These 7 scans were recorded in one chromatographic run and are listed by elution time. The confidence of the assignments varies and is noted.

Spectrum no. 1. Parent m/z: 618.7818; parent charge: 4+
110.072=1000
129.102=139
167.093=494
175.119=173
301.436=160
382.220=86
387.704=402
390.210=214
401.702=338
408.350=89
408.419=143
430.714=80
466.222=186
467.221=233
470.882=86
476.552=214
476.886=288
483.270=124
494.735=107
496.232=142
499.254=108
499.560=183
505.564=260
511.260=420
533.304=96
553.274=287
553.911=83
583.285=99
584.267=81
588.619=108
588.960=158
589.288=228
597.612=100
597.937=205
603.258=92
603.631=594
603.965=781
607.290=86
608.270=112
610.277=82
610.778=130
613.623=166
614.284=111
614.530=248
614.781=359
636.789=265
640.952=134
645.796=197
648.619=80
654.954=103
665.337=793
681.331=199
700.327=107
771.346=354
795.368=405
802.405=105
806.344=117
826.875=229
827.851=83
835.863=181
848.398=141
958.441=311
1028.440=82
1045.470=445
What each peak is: 175.119 is y1 +R, 390.210 is y3 +SQ, 553.274 is y4 +Y, 681.331 is y5 +Q, 795.368 is y6 +N, 958.441 is y7 +Y, 1045.470 is y8 +S, 771.346 is y13²⁺, 835.863 is y14²⁺ +E, 603.258 is y15³⁺ +H, 382.220 is b4, 511.260 is b5 +E, 665.337 is b7 +PG, 401.702 is b8²⁺ +H, 466.222 is b9²⁺ +E, 494.735 is b10²⁺ +G, 476.552 is b14³⁺, 505.564 is b15³⁺ +S, 597.937 is b17³⁺ +YN, 1028.440 is y8-NH3, 483.270 is a5, 614.284 is parent-H2O⁴⁺, 614.530 is parent-NH3⁴⁺, 110.072 is immonium H, 476.886 is b14³⁺ isotope, 614.781 is parent-NH3⁴⁺ isotope
Best hit: RPGAEPGHEGSTGH[Carbamidomethyl]SYNQYSQR
Confidence: 45%
Also possible: nothing close

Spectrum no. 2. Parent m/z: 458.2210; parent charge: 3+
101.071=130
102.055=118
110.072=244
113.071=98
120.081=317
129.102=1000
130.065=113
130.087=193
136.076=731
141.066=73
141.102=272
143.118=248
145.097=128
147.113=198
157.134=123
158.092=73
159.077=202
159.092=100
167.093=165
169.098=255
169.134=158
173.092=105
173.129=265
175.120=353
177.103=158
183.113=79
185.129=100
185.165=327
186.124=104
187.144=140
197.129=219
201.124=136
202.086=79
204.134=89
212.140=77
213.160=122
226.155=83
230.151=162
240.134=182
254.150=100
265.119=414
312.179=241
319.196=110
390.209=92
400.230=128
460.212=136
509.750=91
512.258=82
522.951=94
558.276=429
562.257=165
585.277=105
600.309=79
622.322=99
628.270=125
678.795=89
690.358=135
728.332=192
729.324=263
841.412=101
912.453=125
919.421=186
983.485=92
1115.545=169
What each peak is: 147.113 is y1 +K, 512.258 is y4 +H[Carbamidomethyl]GN, 728.332 is y6 +SE, 841.412 is y7 +I, 912.453 is y8 +A, 983.485 is y9 +A, 129.102 is y1-H2O, 130.087 is y1-NH3, 265.119 is a2, 240.134 is internal PAA, 102.055 is immonium E, 110.072 is immonium H, 136.076 is immonium Y
Best hit: YEPAAISEH[Carbamidomethyl]GNK
Confidence: 70%
Also possible: nothing close

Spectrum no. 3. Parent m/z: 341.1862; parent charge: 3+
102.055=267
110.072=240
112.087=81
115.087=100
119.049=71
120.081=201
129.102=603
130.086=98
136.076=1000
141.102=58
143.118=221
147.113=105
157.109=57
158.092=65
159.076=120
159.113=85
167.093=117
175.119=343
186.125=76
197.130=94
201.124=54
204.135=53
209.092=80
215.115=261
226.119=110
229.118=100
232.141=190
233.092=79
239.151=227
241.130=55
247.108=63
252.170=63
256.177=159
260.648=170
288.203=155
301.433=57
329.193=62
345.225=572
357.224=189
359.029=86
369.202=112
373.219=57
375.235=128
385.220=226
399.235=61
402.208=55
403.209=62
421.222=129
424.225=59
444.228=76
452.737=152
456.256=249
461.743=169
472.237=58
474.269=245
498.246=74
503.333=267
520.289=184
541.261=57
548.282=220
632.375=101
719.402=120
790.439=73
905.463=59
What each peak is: 175.119 is y1 +R, 288.203 is y2 +L, 474.269 is y3 +E[Carbamidomethyl], 461.743 is y6²⁺ +REY, 256.177 is b2 +VR, 385.220 is b3 +E, 548.282 is b4 +Y, 424.225 is b6²⁺ +E[Carbamidomethyl]L, 157.109 is y1-H2O, 158.092 is y1-NH3, 456.256 is y3-H2O, 452.737 is y6-H2O²⁺, 239.151 is b2-NH3, 120.081 is b2-NH3²⁺, 357.224 is a3, 520.289 is a4, 102.055 is immonium E, 112.087 is immonium R-NH3, 136.076 is immonium Y
Best hit: VREYE[Carbamidomethyl]LR
Confidence: 70%
Also possible: nothing close

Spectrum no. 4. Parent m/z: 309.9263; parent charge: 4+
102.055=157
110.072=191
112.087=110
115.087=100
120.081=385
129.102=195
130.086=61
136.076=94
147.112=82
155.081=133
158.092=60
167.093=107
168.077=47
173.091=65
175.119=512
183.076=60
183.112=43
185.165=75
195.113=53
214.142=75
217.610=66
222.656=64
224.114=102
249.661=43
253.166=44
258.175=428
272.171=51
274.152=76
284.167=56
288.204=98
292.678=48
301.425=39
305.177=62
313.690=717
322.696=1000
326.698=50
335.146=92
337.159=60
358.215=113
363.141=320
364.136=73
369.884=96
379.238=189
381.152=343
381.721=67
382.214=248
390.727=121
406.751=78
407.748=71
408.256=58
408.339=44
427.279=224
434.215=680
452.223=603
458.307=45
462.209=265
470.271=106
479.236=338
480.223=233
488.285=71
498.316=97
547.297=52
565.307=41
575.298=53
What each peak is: no ion series assigned
Best hit: unassigned

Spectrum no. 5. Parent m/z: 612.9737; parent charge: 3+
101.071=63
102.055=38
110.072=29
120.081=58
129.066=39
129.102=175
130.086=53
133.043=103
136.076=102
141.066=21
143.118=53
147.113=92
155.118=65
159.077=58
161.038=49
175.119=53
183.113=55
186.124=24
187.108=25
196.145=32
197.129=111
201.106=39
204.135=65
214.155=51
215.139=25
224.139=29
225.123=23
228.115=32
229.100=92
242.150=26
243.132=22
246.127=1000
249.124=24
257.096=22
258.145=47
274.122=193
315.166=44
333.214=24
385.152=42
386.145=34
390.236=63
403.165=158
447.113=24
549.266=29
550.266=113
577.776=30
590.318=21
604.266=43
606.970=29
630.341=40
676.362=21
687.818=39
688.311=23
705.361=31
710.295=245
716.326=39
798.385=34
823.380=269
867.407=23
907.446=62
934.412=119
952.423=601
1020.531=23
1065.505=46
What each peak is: 147.113 is y1 +K, 630.341 is y5, 907.446 is y8 +GGY, 1020.531 is y9 +I, 129.066 is b2 +GA, 129.102 is y1-H2O, 130.086 is y1-NH3, 258.145 is y2-H2O, 101.071 is a2, 102.055 is immonium E, 136.076 is immonium Y
Best hit: GAGDANTDLIGGYPKEEK picked at isotope +2
Confidence: 70%
Also possible: nothing close

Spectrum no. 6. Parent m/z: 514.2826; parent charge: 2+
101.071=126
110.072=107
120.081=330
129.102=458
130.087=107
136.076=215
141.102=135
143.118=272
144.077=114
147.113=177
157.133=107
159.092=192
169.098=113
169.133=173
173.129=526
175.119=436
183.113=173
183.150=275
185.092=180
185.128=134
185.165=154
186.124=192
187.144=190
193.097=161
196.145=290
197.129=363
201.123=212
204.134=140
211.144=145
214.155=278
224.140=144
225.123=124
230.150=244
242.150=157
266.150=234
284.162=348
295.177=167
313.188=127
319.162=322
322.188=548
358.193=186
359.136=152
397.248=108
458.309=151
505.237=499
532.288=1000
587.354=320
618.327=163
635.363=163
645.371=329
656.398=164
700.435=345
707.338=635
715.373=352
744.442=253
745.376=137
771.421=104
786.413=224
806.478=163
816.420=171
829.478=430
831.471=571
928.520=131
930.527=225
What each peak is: 147.113 is y1 +K, 319.162 is y2 +D[Carbamidomethyl], 505.237 is y3 +W, 618.327 is y4 +I, 715.373 is y5 +P, 358.193 is y5²⁺, 786.413 is y6 +A, 242.150 is b2 +QL, 313.188 is b3 +A, 129.102 is y1-H2O, 130.087 is y1-NH3, 224.140 is b2-H2O, 225.123 is b2-NH3, 295.177 is b3-H2O, 101.071 is a1, 214.155 is a2, 159.092 is immonium W
Best hit: QLAPIWD[Carbamidomethyl]K
Confidence: 75%
Also possible: nothing close

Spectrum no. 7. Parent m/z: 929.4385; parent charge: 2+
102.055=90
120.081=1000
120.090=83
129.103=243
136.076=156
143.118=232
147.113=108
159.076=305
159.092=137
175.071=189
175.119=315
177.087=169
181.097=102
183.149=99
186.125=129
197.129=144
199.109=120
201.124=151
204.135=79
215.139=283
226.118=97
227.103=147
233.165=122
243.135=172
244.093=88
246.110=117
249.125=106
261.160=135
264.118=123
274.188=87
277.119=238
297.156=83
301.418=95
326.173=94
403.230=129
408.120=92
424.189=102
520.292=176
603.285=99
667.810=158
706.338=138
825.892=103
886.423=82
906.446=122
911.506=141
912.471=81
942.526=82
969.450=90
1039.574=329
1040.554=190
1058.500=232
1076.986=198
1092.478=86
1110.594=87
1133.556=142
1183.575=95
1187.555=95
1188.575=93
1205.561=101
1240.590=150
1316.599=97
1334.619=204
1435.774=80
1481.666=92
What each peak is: 177.087 is y2 +SA, 264.118 is y3 +S, 243.135 is b2 +EL, 886.423 is b7, 1058.500 is b9 +TA, 1205.561 is b10 +F, 603.285 is b10²⁺, 1334.619 is b11 +E, 667.810 is b11²⁺, 1481.666 is b12 +F, 159.076 is y2-H2O, 246.110 is y3-H2O, 969.450 is b8-H2O, 1187.555 is b10-H2O, 1316.599 is b11-H2O, 102.055 is a1, 215.139 is a2, 424.189 is internal FEF, 120.081 is immonium F
Best hit: ELAEEKE[Carbamidomethyl]TAFEFLSSA
Confidence: 20%
Also possible: ELAE[Carbamidomethyl]EKETAFEFLSSA, 20%; ELAEE[Carbamidomethyl]KETAFEFLSSA, 20%; ELAEEK[Carbamidomethyl]ETAFEFLSSA, 10%
Localization is not certain.

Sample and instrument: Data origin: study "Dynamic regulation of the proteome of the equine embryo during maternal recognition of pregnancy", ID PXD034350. Derived from Equus caballus. Conditions of this sample: material: embryo (conceptus). enzyme=trypsin. Instrument: Q Exactive HF; fragmentation: HCD.